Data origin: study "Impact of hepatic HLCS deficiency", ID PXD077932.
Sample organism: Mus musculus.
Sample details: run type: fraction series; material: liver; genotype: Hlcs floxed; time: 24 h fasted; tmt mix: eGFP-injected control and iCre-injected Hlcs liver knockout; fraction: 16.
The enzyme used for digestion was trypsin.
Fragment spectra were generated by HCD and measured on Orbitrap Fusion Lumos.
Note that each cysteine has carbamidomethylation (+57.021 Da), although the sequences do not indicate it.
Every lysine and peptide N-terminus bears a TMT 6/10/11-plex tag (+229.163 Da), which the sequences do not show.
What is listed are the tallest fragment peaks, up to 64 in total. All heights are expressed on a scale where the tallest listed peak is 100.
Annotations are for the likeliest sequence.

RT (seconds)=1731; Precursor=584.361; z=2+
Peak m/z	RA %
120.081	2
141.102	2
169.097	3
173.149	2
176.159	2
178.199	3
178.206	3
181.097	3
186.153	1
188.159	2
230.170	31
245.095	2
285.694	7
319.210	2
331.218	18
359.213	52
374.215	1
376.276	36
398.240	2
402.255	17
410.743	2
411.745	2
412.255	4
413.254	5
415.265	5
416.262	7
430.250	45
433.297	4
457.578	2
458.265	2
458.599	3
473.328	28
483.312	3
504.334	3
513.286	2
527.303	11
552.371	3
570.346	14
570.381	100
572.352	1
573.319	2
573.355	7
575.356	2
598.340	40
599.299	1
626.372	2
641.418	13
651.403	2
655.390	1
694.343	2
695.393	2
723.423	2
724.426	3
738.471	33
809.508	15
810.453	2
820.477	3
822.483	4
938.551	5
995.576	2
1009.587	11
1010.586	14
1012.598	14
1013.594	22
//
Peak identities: 376.276 y1 +K | 473.328 y2 +P | 570.381 y3 +P | 641.418 y4 +A | 738.471 y5 +P | 809.508 y6 +A | 359.213 b1 +E | 430.250 b2 +A | 527.303 b3 +P | 598.340 b4 +A | 695.393 b5 +P | 552.371 y3-H2O | 331.218 a1 | 402.255 a2 | 570.346 a4 | 575.356 precursor-H2O^2 | 141.102 internal AP-CO | 169.097 internal AP | 230.170 intact tag
Proposed sequence: EAPAPPK
How sure: high, 99%
Competing matches: none found
Modifications: only the fixed ones
Formula: C48[13C]8H92N10[15N]2O14
Monoisotopic mass: 1166.7065 Da
Backbone bonds with an ion: 6 of 6
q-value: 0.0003
Protein: Large ribosomal subunit protein uL23 (Rpl23a, P62751)
Position in protein: 8-14
Protein's organism: Mus musculus
Measured neutral mass: 1166.707 Da